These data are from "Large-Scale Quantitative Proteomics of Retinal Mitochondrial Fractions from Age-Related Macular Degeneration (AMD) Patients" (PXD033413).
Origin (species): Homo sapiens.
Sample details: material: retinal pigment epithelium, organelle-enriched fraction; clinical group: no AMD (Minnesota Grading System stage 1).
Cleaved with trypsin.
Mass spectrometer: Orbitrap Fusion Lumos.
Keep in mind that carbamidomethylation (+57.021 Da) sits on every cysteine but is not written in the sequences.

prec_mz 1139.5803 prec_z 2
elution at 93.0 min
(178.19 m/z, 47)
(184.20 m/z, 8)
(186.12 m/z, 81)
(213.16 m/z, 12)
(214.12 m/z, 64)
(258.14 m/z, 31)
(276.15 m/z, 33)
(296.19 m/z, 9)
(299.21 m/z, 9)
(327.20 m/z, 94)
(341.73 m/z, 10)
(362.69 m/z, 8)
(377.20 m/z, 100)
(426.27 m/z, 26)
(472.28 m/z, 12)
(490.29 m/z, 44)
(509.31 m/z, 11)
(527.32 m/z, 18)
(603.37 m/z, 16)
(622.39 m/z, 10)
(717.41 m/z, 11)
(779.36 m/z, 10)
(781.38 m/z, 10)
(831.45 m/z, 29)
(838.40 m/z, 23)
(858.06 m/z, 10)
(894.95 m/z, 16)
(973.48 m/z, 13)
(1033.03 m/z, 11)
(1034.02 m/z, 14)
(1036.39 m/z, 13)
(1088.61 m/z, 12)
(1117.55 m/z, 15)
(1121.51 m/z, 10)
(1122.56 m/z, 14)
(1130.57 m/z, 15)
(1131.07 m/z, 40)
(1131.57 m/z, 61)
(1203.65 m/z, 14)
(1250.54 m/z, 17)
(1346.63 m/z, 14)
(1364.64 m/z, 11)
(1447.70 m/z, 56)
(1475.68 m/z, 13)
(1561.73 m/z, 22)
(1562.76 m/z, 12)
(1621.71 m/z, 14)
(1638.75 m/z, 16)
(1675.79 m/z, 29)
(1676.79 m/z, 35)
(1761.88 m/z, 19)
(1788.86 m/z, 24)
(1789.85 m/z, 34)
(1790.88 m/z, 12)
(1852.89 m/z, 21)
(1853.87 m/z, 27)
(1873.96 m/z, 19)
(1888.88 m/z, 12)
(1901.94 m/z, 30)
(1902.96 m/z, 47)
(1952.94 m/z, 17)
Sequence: NVLVTLYERDEDNNLLTEK, very high, 99%
Modifications: none; Elemental formula: C98H160N26O36; Share of listed intensity explained: 79%; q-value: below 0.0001; Protein's organism: Homo sapiens; Order not shown by the fragments: N1-V2, E11-D12, E18-K19
Fragment annotation:
- y3, 377.20
- b3, 327.20
- a2, 186.12
- b2, 214.12
- parent-NH3++ iso1, 1131.57
- b12, 1447.70
- b16 iso1, 1902.96
- y4, 490.29
- parent-NH3++, 1131.07
- b14 iso1, 1676.79
- b15 iso1, 1789.85
- y2, 276.15
- y2-H2O, 258.14
- b16, 1901.94
- y7, 831.45
- b14, 1675.79
- b4, 426.27
- b15, 1788.86
- b14++, 838.40
- b13, 1561.73
- y15, 1852.89
- a16, 1873.96
- b5, 527.32
- y13, 1638.75
- b15++, 894.95
- y5, 603.37
- parent-H2O++, 1130.57
- b10, 1203.65
- y11, 1346.63
- y13-NH3, 1621.71
- y12, 1475.68
- y4-H2O, 472.28
- internal-VL, 213.16
- b9, 1088.61
- b5-H2O, 509.31
- y6, 717.41
- y17++, 1033.03
- b6-H2O, 622.39
- b13++, 781.38
- a3, 299.21